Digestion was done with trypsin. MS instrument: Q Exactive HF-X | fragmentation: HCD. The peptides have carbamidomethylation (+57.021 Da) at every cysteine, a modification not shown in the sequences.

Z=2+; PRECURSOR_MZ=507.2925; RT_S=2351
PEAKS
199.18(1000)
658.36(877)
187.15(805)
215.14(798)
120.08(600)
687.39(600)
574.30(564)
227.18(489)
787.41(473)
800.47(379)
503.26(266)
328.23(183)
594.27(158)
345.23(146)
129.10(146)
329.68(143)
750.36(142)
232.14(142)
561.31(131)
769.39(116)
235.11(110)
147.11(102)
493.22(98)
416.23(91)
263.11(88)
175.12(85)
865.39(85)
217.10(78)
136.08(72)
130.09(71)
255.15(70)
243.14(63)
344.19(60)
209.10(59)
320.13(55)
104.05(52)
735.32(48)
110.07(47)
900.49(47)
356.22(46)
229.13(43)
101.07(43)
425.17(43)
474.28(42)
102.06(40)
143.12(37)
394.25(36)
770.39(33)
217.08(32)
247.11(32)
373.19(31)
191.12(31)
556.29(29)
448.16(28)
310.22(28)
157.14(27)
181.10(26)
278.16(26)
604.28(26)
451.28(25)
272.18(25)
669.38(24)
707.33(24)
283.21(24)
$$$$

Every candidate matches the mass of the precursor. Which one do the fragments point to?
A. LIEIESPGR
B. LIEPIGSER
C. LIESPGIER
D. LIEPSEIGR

D: LIEPSEIGR. b and y ions matched to peaks: 9 for A, 8 for B, 8 for C and 11 for D.

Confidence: confident
Fragment annotation:
- imm E, 102.06
- y1, 175.12
- a2, 199.18
- b2, 227.18
- y2, 232.14
- a3, 328.23
- y6²⁺, 329.68
- y3, 345.23
- b3, 356.22
- y4, 474.28
- y5, 561.31
- y6, 658.36
- y7-H2O, 769.39
- y7, 787.41
- y8, 900.49